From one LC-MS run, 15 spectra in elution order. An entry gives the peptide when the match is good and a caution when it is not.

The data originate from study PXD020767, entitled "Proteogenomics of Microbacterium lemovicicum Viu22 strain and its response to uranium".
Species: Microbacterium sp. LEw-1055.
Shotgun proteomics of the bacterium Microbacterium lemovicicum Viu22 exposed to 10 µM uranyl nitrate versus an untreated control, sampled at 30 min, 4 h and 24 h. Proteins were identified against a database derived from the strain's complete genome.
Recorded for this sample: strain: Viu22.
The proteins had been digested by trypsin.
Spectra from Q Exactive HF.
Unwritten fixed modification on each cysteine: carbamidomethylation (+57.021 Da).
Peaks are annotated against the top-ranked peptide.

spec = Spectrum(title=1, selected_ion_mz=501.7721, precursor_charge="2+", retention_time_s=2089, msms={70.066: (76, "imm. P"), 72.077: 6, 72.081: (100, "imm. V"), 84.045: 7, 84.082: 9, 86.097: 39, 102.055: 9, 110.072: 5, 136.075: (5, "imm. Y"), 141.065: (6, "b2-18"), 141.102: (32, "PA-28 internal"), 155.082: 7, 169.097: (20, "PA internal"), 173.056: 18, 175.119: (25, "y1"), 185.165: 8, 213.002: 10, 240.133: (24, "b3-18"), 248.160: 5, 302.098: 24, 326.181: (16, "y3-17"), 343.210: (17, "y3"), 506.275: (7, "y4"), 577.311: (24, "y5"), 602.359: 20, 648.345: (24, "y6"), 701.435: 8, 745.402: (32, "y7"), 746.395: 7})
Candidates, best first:
  ASVPAAYPAR (prob. 0.99)

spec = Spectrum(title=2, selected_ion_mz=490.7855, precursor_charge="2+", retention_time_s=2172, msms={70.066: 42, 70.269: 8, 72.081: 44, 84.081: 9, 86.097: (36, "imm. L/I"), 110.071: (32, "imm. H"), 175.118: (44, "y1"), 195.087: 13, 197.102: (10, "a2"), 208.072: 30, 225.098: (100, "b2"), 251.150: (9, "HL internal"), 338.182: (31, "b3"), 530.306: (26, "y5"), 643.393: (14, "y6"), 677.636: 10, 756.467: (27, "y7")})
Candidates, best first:
  SHLLGANLR (prob. 0.99)

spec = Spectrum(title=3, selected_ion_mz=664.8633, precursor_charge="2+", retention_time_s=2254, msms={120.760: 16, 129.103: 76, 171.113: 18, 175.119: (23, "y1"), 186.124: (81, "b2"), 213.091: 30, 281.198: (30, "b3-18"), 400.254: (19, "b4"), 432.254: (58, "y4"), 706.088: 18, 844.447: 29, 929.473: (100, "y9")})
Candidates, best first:
  GKLTPADVDGTVR (prob. 0.90)

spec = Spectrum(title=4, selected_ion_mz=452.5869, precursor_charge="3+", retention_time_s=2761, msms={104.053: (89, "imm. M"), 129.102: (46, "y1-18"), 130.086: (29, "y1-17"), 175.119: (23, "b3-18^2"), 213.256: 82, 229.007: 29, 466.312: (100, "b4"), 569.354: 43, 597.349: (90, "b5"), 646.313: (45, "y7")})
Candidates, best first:
  RIPVMIGGAGEQK (prob. 0.90)

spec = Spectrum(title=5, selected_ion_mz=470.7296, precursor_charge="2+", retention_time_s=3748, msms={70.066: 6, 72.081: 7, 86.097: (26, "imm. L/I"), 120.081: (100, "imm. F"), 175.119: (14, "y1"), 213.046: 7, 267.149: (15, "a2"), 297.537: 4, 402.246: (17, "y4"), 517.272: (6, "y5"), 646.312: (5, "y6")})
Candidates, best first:
  FFEDGLGR (prob. 0.99)

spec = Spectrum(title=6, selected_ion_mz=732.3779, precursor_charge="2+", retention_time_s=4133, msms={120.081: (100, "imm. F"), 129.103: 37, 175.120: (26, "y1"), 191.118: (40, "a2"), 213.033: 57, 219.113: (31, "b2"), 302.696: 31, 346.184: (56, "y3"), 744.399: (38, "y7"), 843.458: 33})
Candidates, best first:
  FASSEVVLVADGNR (prob. 0.90)

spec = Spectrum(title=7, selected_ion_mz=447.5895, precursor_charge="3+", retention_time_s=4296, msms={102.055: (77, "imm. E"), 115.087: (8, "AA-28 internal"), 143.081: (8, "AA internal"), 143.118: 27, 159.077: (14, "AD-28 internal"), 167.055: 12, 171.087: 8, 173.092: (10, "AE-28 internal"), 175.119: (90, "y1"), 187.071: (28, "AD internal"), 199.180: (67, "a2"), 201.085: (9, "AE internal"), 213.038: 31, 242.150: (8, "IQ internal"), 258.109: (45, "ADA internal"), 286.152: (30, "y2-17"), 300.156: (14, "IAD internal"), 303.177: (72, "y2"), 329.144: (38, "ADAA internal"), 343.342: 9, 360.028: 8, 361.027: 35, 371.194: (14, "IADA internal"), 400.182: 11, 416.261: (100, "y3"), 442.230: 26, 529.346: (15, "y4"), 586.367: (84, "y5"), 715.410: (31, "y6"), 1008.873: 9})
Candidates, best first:
  IIADAAAEGLIQR (prob. 0.90)

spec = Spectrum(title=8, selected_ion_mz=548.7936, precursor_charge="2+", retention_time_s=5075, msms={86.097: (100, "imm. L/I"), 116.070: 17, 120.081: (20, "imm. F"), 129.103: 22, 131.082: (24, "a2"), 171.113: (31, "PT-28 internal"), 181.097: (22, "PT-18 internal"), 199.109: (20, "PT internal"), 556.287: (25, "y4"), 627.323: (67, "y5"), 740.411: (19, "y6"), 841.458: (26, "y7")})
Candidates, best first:
  SAPTLAFFSR (prob. 0.90)

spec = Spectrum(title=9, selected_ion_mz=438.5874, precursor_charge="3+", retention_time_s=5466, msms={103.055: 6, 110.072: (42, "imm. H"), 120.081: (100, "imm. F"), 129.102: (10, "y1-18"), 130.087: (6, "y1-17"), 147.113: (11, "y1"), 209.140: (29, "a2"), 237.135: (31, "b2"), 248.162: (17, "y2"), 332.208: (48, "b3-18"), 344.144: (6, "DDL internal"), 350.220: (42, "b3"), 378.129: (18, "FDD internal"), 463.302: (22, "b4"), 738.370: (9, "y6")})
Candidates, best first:
  HVLIIFDDLTK (prob. 0.99)

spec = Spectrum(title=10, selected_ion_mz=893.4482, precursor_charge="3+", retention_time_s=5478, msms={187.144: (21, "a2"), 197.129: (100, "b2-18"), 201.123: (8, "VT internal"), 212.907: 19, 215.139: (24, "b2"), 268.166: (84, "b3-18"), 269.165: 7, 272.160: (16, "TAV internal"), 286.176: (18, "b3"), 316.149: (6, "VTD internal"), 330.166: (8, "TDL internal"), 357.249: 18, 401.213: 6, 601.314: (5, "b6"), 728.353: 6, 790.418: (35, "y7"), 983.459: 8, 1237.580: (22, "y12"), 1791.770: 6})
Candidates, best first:
  ITAVTDLPVSTDLDAGFGDAGETTRR (prob. 0.60)

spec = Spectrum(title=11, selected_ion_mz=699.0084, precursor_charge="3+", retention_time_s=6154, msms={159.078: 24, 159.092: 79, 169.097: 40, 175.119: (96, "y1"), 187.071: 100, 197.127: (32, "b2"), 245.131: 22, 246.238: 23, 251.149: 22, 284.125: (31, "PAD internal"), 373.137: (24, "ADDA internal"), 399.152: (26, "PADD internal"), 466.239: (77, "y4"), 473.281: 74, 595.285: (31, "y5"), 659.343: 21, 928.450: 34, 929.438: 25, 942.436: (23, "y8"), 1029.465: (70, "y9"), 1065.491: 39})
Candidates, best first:
  VPADDAERLVSEAFEAGYR (prob. 0.90)

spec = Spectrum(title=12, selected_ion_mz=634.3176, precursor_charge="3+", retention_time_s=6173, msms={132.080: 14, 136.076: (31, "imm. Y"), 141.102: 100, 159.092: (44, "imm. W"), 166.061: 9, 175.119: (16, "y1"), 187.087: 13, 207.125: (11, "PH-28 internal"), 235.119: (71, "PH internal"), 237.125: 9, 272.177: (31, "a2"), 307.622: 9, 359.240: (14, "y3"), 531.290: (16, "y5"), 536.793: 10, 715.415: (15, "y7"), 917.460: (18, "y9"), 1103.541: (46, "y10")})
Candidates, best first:
  LWTYPHWSDALGDALR (prob. 0.90)

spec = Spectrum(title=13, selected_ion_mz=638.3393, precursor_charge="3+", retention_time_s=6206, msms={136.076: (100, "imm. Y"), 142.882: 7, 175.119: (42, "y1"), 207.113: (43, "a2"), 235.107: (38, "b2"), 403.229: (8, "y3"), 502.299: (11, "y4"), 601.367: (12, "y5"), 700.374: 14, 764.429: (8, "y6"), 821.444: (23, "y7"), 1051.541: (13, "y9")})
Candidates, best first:
  AYITSAALAETGYVVLDR (prob. 0.90)

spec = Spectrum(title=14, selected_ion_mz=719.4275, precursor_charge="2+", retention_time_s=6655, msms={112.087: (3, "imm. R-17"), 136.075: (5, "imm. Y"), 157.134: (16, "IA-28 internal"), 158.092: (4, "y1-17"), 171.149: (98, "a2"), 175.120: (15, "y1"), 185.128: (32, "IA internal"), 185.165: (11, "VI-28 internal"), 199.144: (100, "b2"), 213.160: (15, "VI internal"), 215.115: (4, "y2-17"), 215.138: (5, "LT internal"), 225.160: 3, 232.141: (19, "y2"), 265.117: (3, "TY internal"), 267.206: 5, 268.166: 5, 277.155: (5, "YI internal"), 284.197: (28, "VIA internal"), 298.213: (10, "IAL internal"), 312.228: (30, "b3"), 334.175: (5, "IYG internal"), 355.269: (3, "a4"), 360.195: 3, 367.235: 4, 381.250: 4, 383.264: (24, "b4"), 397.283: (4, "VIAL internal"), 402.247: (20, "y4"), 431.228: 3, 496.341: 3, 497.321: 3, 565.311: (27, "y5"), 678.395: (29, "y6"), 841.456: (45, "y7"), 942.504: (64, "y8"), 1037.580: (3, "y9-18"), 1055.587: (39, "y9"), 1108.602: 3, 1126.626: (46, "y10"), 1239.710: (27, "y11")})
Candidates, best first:
  VVIALTYIYGIGR (prob. 0.99)

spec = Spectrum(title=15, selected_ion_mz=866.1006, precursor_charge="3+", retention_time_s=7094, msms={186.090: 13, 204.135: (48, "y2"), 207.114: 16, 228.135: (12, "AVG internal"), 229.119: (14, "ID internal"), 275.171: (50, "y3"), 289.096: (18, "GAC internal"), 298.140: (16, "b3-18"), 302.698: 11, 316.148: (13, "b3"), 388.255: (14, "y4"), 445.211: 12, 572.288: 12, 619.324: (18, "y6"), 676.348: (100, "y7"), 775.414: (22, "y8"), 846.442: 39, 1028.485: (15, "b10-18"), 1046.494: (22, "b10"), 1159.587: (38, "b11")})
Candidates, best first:
  LSDGTEKDVTIIDSFEAVGACLAGK (prob. 0.90)